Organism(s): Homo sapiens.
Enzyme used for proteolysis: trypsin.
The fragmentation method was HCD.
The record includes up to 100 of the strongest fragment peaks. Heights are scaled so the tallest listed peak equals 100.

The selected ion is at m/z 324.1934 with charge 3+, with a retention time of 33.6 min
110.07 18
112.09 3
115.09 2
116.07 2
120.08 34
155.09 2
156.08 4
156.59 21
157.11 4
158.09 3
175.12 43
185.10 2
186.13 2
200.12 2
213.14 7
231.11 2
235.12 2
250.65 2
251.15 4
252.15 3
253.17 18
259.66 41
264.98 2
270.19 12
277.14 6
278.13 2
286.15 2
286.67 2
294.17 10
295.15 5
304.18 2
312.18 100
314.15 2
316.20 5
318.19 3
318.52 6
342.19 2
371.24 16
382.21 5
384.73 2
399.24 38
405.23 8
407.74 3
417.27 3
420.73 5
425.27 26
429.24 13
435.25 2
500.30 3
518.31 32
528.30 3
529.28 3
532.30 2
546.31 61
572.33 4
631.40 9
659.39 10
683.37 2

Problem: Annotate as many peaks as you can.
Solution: 175.12 y1 +R | 312.18 y2 +H | 156.59 y2(2+) | 425.27 y3 +L | 213.14 y3(2+) | 572.33 y4 +F | 286.67 y4(2+) | 429.24 y6(2+) +RE | 270.19 b2 +LR | 399.24 b3 +E | 200.12 b3(2+) | 546.31 b4 +F | 659.39 b5 +L | 157.11 y1-H2O | 158.09 y1-NH3 | 294.17 y2-H2O | 295.15 y2-NH3 | 683.37 y5-H2O | 342.19 y5-H2O(2+) | 420.73 y6-NH3(2+) | 253.17 b2-NH3 | 382.21 b3-NH3 | 528.30 b4-H2O | 529.28 b4-NH3 | 371.24 a3 | 518.31 a4 | 631.40 a5 | 318.19 precursor-H2O(3+) | 318.52 precursor-NH3(3+) | 251.15 internal LH | 286.15 internal RE | 110.07 imm H | 112.09 imm R-NH3 | 120.08 imm F

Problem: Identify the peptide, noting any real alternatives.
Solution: LREFLHR
Confidence: 99%

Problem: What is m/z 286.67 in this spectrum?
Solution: Ion y4(2+) is the peak at m/z 286.67: the last 4 residues (FLHR), charge 2+.